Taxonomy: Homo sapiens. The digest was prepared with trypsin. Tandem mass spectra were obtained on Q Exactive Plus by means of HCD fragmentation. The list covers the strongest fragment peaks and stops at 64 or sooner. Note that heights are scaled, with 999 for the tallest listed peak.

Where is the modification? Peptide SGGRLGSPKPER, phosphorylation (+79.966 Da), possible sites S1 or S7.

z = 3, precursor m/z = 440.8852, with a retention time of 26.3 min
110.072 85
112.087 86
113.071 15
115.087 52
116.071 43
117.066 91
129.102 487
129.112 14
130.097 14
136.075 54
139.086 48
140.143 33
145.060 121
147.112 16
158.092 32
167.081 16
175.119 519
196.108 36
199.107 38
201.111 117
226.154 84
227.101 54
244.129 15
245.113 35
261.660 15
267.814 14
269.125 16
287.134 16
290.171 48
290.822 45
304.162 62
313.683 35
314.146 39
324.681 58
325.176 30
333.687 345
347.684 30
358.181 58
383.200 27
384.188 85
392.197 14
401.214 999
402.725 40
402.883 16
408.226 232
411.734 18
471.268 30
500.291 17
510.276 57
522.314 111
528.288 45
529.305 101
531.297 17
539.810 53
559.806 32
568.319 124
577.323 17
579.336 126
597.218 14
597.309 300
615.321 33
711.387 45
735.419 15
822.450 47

SGGRLGS(ph)PKPER, with S7 as the site. b2 at 145.060, b4 at 358.181 and b6 at 528.288 will fit S7 but will not fit S1.

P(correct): 0.99
Matched peaks: {"112.087": "imm. R-NH3", "117.066": "a2", "129.112": "imm. R", "145.060": "b2", "158.092": "y1-NH3", "175.119": "y1", "199.107": "int PE-CO", "201.111": "y3(2+)", "226.154": "int PK", "227.101": "int PE", "287.134": "y2-NH3", "304.162": "y2", "313.683": "y5(2+)", "347.684": "b8-H3PO4(2+)", "358.181": "b4", "383.200": "y3-H2O", "384.188": "y3-NH3", "401.214": "y3", "408.226": "prec-H3PO4(3+)", "411.734": "b9-H3PO4(2+)", "471.268": "b5", "500.291": "a6", "510.276": "b6-H2O", "528.288": "b6", "529.305": "y4", "539.810": "y10-H3PO4(2+)", "568.319": "y11-H3PO4(2+)", "597.309": "b7-H3PO4", "822.450": "b9-H3PO4"}